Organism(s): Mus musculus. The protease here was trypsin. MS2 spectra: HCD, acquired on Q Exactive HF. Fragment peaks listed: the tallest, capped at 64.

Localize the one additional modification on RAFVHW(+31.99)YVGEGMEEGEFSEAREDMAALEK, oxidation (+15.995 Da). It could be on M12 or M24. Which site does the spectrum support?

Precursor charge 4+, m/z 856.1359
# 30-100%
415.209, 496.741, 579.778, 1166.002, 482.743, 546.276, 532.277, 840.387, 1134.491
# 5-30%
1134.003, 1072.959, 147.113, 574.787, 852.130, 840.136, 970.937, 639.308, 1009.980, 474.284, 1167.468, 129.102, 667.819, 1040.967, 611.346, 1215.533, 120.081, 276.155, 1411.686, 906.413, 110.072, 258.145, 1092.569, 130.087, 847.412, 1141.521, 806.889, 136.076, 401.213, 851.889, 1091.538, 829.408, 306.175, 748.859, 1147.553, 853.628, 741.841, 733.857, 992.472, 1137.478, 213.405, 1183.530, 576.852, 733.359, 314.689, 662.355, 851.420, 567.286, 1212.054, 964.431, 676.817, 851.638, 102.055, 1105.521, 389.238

Result: site M12, RAFVHW(+31.99)YVGEGM(+15.99)EEGEFSEAREDMAALEK. With the modification on M12 there is a fit to y13 2+ at 748.859, y8 at 906.413 and y17 2+ at 970.937; with it on M24 there is not.

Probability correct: 90%
Peak labels: 415.209 b6 2+, 496.741 b7 2+, 1166.002 y21 2+, 546.276 b8 2+, 840.387 parent-CH4SO 4+ isotope, 1072.959 y19 2+, 147.113 y1, 574.787 b9 2+, 840.136 parent-CH4SO 4+, 970.937 y17 2+, 639.308 b10 2+, 474.284 b4, 129.102 y1-H2O, 667.819 b11 2+, 1040.967 y19-CH4SO 2+, 611.346 b5, 1215.533 y22 2+, 120.081 immonium F, 276.155 y2, 906.413 y8, 110.072 immonium H, 258.145 y2-H2O, 130.087 y1-NH3, 136.076 immonium Y, 851.889 parent-NH3 4+, 1091.538 b8, 829.408 b6, 306.175 b5 2+, 748.859 y13 2+, 992.472 b7, 1137.478 y20 2+, 1183.530 y22-CH4SO 2+, 662.355 y6, 567.286 y10 2+, 851.638 parent-H2O 4+, 102.055 immonium E, 389.238 y3